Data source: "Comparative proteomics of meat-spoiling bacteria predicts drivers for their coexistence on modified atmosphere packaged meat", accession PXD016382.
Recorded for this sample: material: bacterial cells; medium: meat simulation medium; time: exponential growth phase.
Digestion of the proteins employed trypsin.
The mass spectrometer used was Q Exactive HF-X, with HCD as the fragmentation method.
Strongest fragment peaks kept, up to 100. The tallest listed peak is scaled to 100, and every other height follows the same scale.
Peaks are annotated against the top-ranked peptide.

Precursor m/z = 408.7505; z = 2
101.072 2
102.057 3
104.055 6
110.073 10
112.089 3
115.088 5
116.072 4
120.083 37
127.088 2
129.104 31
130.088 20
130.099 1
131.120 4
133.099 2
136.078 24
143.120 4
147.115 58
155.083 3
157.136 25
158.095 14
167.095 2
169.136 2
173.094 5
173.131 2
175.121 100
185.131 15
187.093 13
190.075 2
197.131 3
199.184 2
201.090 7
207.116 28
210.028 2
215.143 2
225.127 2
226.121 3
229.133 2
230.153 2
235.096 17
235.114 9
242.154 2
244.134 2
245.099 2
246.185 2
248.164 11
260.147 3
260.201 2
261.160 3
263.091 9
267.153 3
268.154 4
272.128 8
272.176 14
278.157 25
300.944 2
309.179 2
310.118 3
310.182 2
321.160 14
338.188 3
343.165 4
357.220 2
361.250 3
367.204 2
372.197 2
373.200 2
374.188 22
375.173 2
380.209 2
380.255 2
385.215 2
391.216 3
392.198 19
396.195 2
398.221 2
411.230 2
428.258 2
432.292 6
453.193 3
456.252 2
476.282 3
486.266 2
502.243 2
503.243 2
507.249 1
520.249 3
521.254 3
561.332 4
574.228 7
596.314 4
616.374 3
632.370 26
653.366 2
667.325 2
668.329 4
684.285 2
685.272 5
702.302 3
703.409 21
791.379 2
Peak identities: y1 147.12, y2 248.16, y3 361.25, y4 432.29, y5 561.33, y6 632.37, y7 703.41, b2 185.13, b4 385.22, b5 456.25, y1-18 129.10, y1-17 130.09, y2-18 230.15, b4-18 367.20, a2 157.14, a4 357.22, a5 428.26, int AAE 272.13, int AAEA 343.17, imm E 102.06
First choice: LAAEAITK
Certainty: 0.99
PTMs: none | Monoisotopic mass: 815.4753 Da | Precursor mass error: +13.7 ppm | Intensity explained: 32% | Backbone bonds with an ion: 7 of 7 | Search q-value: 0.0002 | From protein: M20/M25/M40 family metallo-hydrolase (RAK27_08120, A0AAW9K5U7) | Position in protein: 299-306 | Taxon: Carnobacterium maltaromaticum | Observed mass: 815.486 Da | Order not fixed by the main ion series: none